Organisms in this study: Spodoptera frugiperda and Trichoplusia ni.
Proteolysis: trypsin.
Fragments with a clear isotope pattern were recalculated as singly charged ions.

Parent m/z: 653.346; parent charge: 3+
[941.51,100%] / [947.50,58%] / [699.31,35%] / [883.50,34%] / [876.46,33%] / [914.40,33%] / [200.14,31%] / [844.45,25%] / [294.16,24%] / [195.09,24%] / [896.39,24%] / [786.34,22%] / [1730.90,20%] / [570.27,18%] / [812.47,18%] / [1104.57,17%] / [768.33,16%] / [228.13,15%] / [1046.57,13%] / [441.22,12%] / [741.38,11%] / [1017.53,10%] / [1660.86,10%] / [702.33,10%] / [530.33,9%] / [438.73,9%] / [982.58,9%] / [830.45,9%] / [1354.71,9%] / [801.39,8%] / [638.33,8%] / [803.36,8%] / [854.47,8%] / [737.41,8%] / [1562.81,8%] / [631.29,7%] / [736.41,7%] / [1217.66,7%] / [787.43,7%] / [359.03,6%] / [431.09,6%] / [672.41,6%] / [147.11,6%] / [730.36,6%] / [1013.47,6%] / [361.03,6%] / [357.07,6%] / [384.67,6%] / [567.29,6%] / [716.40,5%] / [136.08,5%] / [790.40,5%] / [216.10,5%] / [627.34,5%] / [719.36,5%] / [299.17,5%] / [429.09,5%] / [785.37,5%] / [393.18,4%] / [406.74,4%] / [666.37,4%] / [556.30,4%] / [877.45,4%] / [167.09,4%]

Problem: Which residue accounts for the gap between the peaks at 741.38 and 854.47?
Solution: The gap amounts to 113.09; the matching residue is leucine or isoleucine (L/I) at residue mass 113.08.

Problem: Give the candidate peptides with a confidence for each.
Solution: NIAPHAHLYPGAADELLR
Estimated probability: 99%

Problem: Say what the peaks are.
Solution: {"530.33": "y4", "716.40": "y6", "787.43": "y7", "844.45": "y8", "941.51": "y9", "1104.57": "y10", "1217.66": "y11", "1354.71": "y12", "1562.81": "y14", "1730.90": "y16", "228.13": "b2", "299.17": "b3", "741.38": "b7", "854.47": "b8", "1017.53": "b9", "200.14": "a2", "556.30": "internal PHAHL", "719.36": "internal PHAHLY", "136.08": "imm(Y)"}